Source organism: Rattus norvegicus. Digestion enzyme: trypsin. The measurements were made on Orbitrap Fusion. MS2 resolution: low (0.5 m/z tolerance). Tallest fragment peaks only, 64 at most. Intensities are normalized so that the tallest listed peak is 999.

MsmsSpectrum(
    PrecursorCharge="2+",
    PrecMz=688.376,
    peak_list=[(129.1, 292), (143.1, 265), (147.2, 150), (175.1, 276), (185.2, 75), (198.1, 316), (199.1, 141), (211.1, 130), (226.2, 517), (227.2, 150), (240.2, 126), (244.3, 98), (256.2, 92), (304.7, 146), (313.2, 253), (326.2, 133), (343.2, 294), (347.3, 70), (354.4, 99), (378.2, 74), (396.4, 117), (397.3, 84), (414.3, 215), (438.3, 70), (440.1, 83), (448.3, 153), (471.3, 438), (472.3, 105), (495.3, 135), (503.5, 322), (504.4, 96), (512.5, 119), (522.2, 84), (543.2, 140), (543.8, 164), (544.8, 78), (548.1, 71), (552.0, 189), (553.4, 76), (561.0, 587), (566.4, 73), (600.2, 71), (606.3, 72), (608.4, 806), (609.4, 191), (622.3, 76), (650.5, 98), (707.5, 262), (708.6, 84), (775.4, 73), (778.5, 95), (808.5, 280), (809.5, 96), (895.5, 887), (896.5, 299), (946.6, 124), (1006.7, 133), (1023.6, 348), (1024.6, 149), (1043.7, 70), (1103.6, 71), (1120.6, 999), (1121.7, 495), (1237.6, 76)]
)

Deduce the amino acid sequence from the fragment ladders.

The precursor at m/z 688.376 with charge 2+ has a neutral mass of 1374.737 Da.

y fragments, read from the C-terminus, starting with one water and one proton (19.018):
y1 175.1: +156.1 = R
y3 343.2: +168.1 = a gap consistent with A + P
y4 414.3: +71.1 = A
y5 471.3: +57.0 = G
y6 608.4: +137.1 = H
y7 707.5: +99.1 = V
y8 808.5: +101.0 = T
y9 895.5: +87.0 = S
y10 1023.6: +128.1 = K/Q
y11 1120.6: +97.0 = P
Mass difference, last y ion to MH+: 255.1 = a gap consistent with R + V

The b-ion series, read from the N-terminus, with a start of 1.007 (one proton):
b2 143.1: +142.1 = possibly A + A
b3 256.2: +113.1 = L/I

Reading, N- to C-terminus: (142.1 Da)LP(K/Q)STVHGA(168.1 Da)R (unresolved stretches are given as masses). Mass does not tell L from I, so L stands for either.

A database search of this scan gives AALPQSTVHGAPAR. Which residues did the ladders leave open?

142.1: AA, 142.074 by calculation
168.1: PA, 168.090 by calculation
The whole peptide comes to 1374.737 Da, against 1374.737 measured.

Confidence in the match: 99%
Peak annotations: 143.1 [b2] | 175.1 [y1] | 256.2 [b3] | 326.2 [y3-17] | 343.2 [y3] | 354.4 [y7(2+)] | 414.3 [y4] | 448.3 [y9(2+)] | 471.3 [y5] | 472.3 [y5 13C] | 503.5 [y10-18(2+)] | 512.5 [y10(2+)] | 561.0 [y11(2+)] | 608.4 [y6] | 609.4 [y6 13C] | 707.5 [y7] | 708.6 [y7 13C] | 808.5 [y8] | 809.5 [y8 13C] | 895.5 [y9] | 896.5 [y9 13C] | 1023.6 [y10] | 1024.6 [y10 13C] | 1103.6 [y11-17] | 1120.6 [y11] | 1121.7 [y11 13C]